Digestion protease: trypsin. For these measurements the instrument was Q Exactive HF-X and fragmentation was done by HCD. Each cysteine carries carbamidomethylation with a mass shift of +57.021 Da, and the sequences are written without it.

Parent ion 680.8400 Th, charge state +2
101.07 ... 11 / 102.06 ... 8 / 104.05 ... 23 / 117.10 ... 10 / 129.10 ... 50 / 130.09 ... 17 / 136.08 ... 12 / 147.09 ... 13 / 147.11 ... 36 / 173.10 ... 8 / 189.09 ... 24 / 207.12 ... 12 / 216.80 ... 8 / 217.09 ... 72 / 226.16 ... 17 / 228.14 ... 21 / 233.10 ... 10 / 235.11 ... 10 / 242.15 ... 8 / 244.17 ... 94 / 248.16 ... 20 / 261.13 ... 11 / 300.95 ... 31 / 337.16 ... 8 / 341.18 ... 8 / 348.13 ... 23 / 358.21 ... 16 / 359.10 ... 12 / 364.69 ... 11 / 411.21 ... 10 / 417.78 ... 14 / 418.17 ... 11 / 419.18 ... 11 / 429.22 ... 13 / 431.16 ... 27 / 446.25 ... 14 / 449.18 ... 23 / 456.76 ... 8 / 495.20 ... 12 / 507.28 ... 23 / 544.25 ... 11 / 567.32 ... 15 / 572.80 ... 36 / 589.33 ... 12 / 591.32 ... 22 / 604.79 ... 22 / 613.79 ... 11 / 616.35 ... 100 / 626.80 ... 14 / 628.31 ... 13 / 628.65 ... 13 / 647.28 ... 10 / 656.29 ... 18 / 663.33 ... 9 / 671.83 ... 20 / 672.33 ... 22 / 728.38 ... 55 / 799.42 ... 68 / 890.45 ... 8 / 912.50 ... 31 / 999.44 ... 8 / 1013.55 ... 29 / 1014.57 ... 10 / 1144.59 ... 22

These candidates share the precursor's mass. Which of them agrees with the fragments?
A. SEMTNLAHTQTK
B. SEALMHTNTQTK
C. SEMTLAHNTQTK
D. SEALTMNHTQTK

The answer is C, SEMTLAHNTQTK. Series b and y, matched ions: 11 for A, 6 for B, 15 for C and 7 for D.

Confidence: almost certain
Peak identities:
217.09	b2
799.42	y7
728.38	y6
129.10	y1-18
572.80	y10^2
147.11	y1
912.50	y8
1013.55	y9
431.16	b4-18
189.09	a2
348.13	b3
104.05	Imm-M
507.28	y9^2
449.18	b4
672.33	precursor-17^2
591.32	y5
1144.59	y10
248.16	y2
671.83	precursor-18^2
130.09	y1-17
358.21	y3-18
628.31	y11-18^2
544.25	b5-18
101.07	Imm-Q
364.69	y6^2
233.10	internal MT
102.06	Imm-E
456.76	y8^2